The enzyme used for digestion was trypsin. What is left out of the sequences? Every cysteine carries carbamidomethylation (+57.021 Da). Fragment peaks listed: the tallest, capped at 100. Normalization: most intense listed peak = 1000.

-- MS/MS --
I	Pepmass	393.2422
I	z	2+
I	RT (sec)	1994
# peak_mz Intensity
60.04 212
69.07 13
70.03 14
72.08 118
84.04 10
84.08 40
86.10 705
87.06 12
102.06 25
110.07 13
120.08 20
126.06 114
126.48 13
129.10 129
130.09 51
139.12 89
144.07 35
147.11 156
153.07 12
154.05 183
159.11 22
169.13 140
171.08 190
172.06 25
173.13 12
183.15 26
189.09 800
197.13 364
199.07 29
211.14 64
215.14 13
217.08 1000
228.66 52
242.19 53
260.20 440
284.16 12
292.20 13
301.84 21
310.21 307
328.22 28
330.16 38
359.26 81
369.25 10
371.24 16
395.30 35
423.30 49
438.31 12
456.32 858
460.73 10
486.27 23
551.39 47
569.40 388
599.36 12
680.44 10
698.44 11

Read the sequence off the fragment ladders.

With m/z 393.2422 and charge 2+, the precursor has a neutral mass of 784.470 Da.

y-ion series, C-terminus onward, starting at 19.018 (water plus a proton):
y1 147.11: +128.09 = K
y2 260.20: +113.09 = L/I
y3 359.26: +99.06 = V
y4 456.32: +97.06 = P
y5 569.40: +113.08 = L/I
y6 698.44: +129.04 = E
From the final y ion to the full peptide (MH+): 87.04 = S

We read the b series from the N-terminus, starting from a proton (1.007):
b2 217.08: +216.07 = tentatively D + T, or E + S, order unknown
b3 330.16: +113.08 = L/I

Spectrum assigned to SEIPVLK (calc. 784.469 Da). These steps cannot tell L from I.

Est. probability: 0.99
What each peak is:
y(1)	147.11
y(2)	260.20
y(3)	359.26
y(4)	456.32
y(4)^2	228.66
y(5)	569.40
y(6)	698.44
b(2)	217.08
b(3)	330.16
y(1)-18	129.10
y(1)-17	130.09
y(2)-18	242.19
y(4)-18	438.31
y(6)-18	680.44
b(2)-18	199.07
a(1)	60.04
a(2)	189.09
int. PV-28	169.13
int. IP-28	183.15
int. PV	197.13
int. IP	211.14
int. IPV	310.21
int. IPVL	423.30
immonium V	72.08
immonium E-18	84.04
immonium K-17	84.08
immonium L/I	86.10
immonium E	102.06